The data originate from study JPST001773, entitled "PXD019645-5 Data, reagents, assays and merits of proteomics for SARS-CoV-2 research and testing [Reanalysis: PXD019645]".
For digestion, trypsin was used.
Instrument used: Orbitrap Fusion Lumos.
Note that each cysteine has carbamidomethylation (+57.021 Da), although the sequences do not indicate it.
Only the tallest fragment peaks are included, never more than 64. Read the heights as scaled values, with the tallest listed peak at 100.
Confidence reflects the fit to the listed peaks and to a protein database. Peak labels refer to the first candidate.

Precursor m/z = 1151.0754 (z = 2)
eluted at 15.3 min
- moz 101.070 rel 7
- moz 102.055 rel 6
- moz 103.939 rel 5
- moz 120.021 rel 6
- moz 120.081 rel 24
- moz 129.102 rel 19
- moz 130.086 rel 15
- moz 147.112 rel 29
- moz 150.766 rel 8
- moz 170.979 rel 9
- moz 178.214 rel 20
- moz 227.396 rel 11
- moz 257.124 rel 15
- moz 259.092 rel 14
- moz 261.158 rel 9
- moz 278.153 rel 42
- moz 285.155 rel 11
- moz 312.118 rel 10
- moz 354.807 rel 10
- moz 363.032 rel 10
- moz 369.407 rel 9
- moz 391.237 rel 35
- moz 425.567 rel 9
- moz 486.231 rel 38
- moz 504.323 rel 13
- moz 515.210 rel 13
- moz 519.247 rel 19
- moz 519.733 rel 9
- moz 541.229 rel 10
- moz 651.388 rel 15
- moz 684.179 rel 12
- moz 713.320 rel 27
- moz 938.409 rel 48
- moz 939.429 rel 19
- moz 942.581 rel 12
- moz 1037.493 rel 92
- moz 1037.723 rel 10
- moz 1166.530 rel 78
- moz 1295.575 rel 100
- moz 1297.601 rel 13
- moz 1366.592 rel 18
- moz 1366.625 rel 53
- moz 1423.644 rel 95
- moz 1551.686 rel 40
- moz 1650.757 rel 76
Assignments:
Imm-Q: 101.07
Imm-E: 102.06
Imm-F: 120.08
y1-H2O: 129.10
y1-NH3: 130.09
y1: 147.11
int. AGQ: 257.12
int. EE: 259.09
int. FL: 261.16
y2: 278.15
int. GQV: 285.16
b3-H2O: 312.12
y3: 391.24
b4: 486.23
y4: 504.32
y5: 651.39
b8: 938.41
b9: 1037.49
b10: 1166.53
b11: 1295.58
b12: 1366.63
b13: 1423.64
b14: 1551.69
b15: 1650.76
Sequence: (ac)-ASERPEPEVEEAGQVFLLMK
Chance of being right: 0.98
Formula: C101H161N25O34S; Precursor error: +0.2 ppm; Intensity explained: 77%; Bonds covered: 13 of 19